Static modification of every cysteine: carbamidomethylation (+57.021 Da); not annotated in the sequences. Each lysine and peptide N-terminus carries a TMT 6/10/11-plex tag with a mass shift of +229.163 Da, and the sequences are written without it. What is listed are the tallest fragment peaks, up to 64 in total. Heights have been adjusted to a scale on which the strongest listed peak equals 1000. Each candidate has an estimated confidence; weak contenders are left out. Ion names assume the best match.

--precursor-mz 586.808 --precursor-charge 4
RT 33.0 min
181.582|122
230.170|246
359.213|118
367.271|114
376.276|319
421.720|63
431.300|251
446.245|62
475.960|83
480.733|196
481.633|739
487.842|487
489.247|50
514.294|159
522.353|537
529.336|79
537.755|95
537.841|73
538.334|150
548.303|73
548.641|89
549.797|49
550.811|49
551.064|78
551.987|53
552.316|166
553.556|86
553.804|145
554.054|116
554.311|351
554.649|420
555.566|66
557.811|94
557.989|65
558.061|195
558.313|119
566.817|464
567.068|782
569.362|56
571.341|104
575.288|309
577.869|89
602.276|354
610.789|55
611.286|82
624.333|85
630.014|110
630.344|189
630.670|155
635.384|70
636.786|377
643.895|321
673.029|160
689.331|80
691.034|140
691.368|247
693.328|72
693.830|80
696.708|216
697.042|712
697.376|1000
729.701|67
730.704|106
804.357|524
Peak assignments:
522.353	y5-H3PO4²⁺
804.357	b5
487.842	y4²⁺
636.786	b9-H3PO4²⁺
602.276	b8²⁺
643.895	y7-H3PO4²⁺
376.276	y1
575.288	b3
431.300	y3²⁺
230.170	tag ion
480.733	b6²⁺
514.294	y8³⁺
359.213	b1
367.271	y2²⁺
571.341	y5²⁺
537.755	b7²⁺
689.331	b4
693.830	b10-H3PO4²⁺ isotope
693.328	b10-H3PO4²⁺
446.245	b2
Call: ESENDRNES(ph)IQKK
Conf.: firm
PTMs: phosphorylation on S9
Chemical formula: C86[13C]12H166N24[15N]3O36P
Calculated mass: 2343.2040 Da
Share of listed intensity explained: 37%
Bond coverage: 12 of 12
From protein: Metacaspase-2 (MCA2, Q8IL84)
Protein's organism: Plasmodium falciparum
Order not shown by the fragments: none

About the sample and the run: Sample organism: Plasmodium falciparum 3D7. Saponin-lysed schizont pellets, urea lysis, LysC/trypsin digestion, TMT10plex labelling and pooling, SMOAC (TiO2 then Fe-NTA) phosphopeptide enrichment, basic reversed-phase fractionation; Orbitrap Eclipse with HCD MS2 or SPS-MS3 acquisition. Sample details: strain: 3D7 DiCre PP7-HA:loxP; material: schizonts (saponin-lysed parasite pellet); medium: RPMI 1640 with Albumax II in human erythrocytes; extract: SMOAC phosphopeptide enrichment, basic reversed-phase fractionation; tmt channels: vehicle (DMSO) vs rapamycin-induced PP7 disruption, 5 each; fraction: fraction 4. Enzyme: trypsin. Note that the data were acquired on Orbitrap Eclipse with CID fragmentation.